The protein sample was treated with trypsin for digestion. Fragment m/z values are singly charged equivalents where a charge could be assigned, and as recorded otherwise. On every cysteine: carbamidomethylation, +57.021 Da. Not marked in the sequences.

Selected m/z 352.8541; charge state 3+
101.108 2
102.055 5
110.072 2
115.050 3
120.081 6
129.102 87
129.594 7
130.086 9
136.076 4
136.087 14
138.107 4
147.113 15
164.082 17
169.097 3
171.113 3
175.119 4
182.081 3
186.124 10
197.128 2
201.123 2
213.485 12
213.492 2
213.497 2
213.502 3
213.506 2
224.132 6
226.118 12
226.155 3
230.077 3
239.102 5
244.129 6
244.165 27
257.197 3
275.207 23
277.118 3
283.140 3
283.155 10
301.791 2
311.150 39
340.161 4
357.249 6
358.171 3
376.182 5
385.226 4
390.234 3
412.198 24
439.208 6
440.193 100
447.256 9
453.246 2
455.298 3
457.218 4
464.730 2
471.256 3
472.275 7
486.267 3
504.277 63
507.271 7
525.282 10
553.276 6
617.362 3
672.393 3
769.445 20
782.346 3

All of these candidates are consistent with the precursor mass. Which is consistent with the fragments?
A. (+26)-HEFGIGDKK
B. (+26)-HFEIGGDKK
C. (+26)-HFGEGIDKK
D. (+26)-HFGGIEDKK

Which one? B, (+26)-HFEIGGDKK. Count of matched b and y ions: 10 for A, 13 for B, 7 for C and 7 for D.

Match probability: 90%
Annotation:
147.11: y_1
275.21: y_2
138.11: y_2++
390.23: y_3
447.26: y_4
224.13: y_4++
504.28: y_5
617.36: y_6
164.08: b_1
311.15: b_2
440.19: b_3
553.28: b_4
782.35: b_7
129.10: y_1-H2O
130.09: y_1-NH3
257.20: y_2-H2O
129.59: y_2-NH3++
486.27: y_5-H2O
244.13: y_5-NH3++
136.09: a_1
283.16: a_2
412.20: a_3
525.28: a_4
115.05: internal GG
171.11: internal IG
230.08: internal GGD
277.12: internal FE
358.17: internal GGDK
101.11: immonium K
102.06: immonium E
110.07: immonium H
120.08: immonium F